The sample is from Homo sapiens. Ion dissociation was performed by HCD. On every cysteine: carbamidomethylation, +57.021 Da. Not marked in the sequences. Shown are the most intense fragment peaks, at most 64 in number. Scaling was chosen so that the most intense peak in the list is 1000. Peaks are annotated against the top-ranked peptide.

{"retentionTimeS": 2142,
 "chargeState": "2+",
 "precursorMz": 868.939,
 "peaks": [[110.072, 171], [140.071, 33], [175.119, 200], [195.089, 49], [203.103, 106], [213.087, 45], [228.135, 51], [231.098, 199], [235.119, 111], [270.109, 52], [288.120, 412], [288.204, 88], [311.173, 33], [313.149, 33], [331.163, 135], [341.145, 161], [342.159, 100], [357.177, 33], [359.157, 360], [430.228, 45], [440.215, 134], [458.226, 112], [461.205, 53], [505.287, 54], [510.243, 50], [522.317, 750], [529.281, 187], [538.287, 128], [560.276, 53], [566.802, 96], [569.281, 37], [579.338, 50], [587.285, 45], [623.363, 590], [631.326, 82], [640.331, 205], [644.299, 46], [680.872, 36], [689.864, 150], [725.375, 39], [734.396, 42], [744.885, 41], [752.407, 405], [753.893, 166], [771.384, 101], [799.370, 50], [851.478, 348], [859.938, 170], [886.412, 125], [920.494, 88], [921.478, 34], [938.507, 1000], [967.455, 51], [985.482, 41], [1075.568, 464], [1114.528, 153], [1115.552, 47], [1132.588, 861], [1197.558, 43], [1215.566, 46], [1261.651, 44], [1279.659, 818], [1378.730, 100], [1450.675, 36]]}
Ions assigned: 110.072 = Imm-H; 175.119 = y1; 195.089 = int. GH; 203.103 = a2; 213.087 = b2-H2O; 228.135 = int. GAV; 231.098 = b2; 235.119 = int. PH; 270.109 = b3-H2O; 288.120 = b3; 288.204 = y2; 331.163 = a4; 341.145 = b4-H2O; 342.159 = int. FGH; 357.177 = int. EGAV; 359.157 = b4; 430.228 = a5; 440.215 = b5-H2O; 458.226 = b5; 505.287 = y4-NH3; 522.317 = y4; 529.281 = y9-H2O²⁺; 538.287 = y9²⁺; 566.802 = y10²⁺; 587.285 = b6-H2O; 623.363 = y5; 631.326 = y11-H2O²⁺; 640.331 = y11²⁺; 644.299 = b7-H2O; 689.864 = y12²⁺; 734.396 = y6-H2O; 744.885 = y14-H2O²⁺; 752.407 = y6; 753.893 = y14²⁺; 771.384 = a8; 799.370 = b8; 851.478 = y7; 859.938 = p-H2O²⁺; 886.412 = b9; 920.494 = y8-H2O; 921.478 = y8-NH3; 938.507 = y8; 985.482 = b10; 1075.568 = y9; 1114.528 = b11; 1115.552 = y10-NH3; 1132.588 = y10; 1197.558 = b12-H2O; 1215.566 = b12; 1261.651 = y11-H2O; 1279.659 = y11; 1378.730 = y12
Peptide: TEGAVFGHSVETPHIR
Confidence in the match: 0.99
Modifications: none; Elemental formula: C76H117N23O24; Theoretical neutral mass: 1735.8642 Da; Backbone bonds with an ion: 13 of 15; Neutral mass: 1735.863 Da